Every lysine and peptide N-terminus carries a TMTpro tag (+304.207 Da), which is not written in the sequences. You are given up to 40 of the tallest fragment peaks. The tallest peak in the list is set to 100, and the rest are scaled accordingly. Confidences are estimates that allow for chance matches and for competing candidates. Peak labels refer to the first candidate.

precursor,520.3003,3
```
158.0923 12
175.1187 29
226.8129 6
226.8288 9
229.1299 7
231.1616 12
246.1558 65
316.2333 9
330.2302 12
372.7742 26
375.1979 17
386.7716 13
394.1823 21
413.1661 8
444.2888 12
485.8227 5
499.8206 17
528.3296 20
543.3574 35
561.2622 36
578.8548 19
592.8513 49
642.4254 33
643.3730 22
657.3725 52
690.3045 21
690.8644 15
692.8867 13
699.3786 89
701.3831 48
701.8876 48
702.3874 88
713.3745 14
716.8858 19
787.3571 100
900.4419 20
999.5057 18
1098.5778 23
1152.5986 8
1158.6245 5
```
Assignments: 175.1187: y1; 246.1558: y2; 375.1979: y3; 561.2622: y5; 690.3045: y6; 787.3571: y7; 394.1823: y7^2; 900.4419: y8; 999.5057: y9; 1098.5778: y10; 231.1616: b1^2; 330.2302: b3^2; 386.7716: b4^2; 499.8206: b6^2; 528.3296: b7^2; 592.8513: b8^2; 657.3725: b9^2; 692.8867: b10^2; 158.0923: y1-NH3; 229.1299: y2-NH3; 543.3574: b2-NH3; 642.4254: b3-NH3; 413.1661: internal PEGE
Match: RVVLPEGEEAR
Est. probability: 99%
Modified residues: only the fixed ones
Formula: C61[13C]7H116N18[15N]2O21
Monoisotopic mass: 1557.8799 Da
Bonds covered: 10 of 10
Measured neutral mass: 1557.879 Da

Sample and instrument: The proteins underwent trypsin digestion. For these measurements the instrument was Orbitrap Fusion Lumos.